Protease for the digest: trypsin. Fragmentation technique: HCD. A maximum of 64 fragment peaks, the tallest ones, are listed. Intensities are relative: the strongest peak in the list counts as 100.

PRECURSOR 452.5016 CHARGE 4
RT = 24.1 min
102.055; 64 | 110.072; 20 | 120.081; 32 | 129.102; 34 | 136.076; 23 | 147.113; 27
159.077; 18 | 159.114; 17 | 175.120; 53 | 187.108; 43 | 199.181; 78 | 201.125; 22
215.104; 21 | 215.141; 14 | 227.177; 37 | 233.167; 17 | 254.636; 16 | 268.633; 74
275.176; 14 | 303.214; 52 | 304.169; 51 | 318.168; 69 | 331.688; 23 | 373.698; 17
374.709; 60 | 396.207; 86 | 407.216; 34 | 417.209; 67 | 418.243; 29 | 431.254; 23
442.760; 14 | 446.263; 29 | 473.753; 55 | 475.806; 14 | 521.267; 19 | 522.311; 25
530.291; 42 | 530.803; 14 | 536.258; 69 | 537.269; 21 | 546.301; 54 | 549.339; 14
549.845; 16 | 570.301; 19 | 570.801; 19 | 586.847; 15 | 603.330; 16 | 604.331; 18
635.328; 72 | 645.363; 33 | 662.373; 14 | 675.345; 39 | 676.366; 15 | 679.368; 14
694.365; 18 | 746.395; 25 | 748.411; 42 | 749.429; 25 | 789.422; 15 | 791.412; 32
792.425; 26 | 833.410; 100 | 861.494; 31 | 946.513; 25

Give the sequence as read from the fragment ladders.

The precursor ion (m/z 452.5016, charge 4+) has a neutral mass of 1805.977 Da.

Stepping through the y ions from the C-terminus, beginning from water plus a proton (19.018):
y1 175.120: +156.102 = R
y2 303.214: +128.094 = K
y3 418.243: +115.029 = D
y4 546.301: +128.058 = Q
y5 675.345: +129.044 = E
y7 833.410: +158.065 = a gap that fits A + S, or G + T (order open)
The whole peptide (MH+) lies 973.57 above the last y ion, matching a gap, left open

b ladder as read from the N-terminus, with a proton (1.007) as the base:
b 407.216: +406.209 = a gap, left open
b 536.258: +129.042 = E
b 635.328: +99.070 = V
b 748.411: +113.083 = L/I
b 861.494: +113.083 = L/I

Given the precursor mass, the b ion at 861.494 and the y ion at 833.410 break bonds that are 113.09 apart: L/I

These steps get as far as [gap 406.209]EVLLL[gap 158.065]EQDKR, leaving the gaps open. L stands for leucine or isoleucine, which have the same mass.

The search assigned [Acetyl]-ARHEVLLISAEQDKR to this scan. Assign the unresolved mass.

Gap 406.209 -> [Acetyl]-ARH (406.208)
Gap 158.065 -> SA (158.069)
Total: 1805.975 Da calculated, 1805.977 Da from the precursor.

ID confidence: near certain
Peaks accounted for: 102.055 -> imm. E, 110.072 -> imm. H, 159.077 -> internal SA, 175.120 -> y1, 199.181 -> internal LL-CO, 201.125 -> internal IS, 227.177 -> internal LL, 268.633 -> b4++, 303.214 -> y2, 318.168 -> b5++, 373.698 -> y6++, 374.709 -> b6++, 407.216 -> b3, 417.209 -> y7++, 418.243 -> y3, 431.254 -> b7++, 473.753 -> y8++, 522.311 -> b9-H2O++, 530.291 -> y9++, 536.258 -> b4, 546.301 -> y4, 635.328 -> b5, 675.345 -> y5, 748.411 -> b6, 833.410 -> y7, 861.494 -> b7